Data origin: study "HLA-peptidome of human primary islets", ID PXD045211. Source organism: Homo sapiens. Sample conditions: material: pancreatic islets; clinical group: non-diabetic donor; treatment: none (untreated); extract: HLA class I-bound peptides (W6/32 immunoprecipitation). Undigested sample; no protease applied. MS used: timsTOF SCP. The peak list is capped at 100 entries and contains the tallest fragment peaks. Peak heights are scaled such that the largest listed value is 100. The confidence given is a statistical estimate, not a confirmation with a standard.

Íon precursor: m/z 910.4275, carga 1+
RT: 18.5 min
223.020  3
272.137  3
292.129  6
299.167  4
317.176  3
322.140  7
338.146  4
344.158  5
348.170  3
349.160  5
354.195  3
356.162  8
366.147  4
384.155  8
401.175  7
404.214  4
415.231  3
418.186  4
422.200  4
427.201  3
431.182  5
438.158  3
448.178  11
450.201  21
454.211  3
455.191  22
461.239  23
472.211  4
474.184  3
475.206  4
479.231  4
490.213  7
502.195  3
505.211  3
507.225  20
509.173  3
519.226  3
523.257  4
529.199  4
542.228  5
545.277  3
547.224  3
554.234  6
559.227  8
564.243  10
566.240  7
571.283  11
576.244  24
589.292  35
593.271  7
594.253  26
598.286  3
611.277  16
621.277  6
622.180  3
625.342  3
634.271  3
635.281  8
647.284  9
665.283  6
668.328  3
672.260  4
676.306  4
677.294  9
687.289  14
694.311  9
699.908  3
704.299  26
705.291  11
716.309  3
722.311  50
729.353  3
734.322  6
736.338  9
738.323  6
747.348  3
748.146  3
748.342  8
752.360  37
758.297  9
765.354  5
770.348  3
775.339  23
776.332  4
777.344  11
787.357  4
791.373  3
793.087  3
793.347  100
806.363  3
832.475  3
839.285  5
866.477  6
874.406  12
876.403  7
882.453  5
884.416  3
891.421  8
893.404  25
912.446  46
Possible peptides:
1. SAYQGSQAV: 99%
Mods: none; Calculated monoisotopic mass: 909.4192 Da; Error: +1.1 ppm; Explained intensity: 53%; Bond coverage: 7 of 8; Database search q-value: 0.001; From protein: Papilin (PAPLN, O95428); Protein's organism: Homo sapiens; Observed mass: 909.420 Da
Peak identities:
793.35  b(8)
722.31  b(7)
752.36  y(7)
589.29  y(6)
594.25  b(6)
704.30  b(7)-H2O
893.40  p-NH3
576.24  b(6)-H2O
461.24  y(5)
775.34  b(8)-H2O
450.20  b(4)
507.23  b(5)
571.28  y(6)-H2O
705.29  b(7)-NH3
694.31  a(7)
401.18  int QGSQ
322.14  b(3)
292.13  int YQ
765.35  a(8)
344.16  int GSQA
404.21  y(4)
479.23  a(5)
776.33  b(8)-NH3
299.17  y(3)-H2O
422.20  a(4)
317.18  y(3)
806.36  y(8)-NH3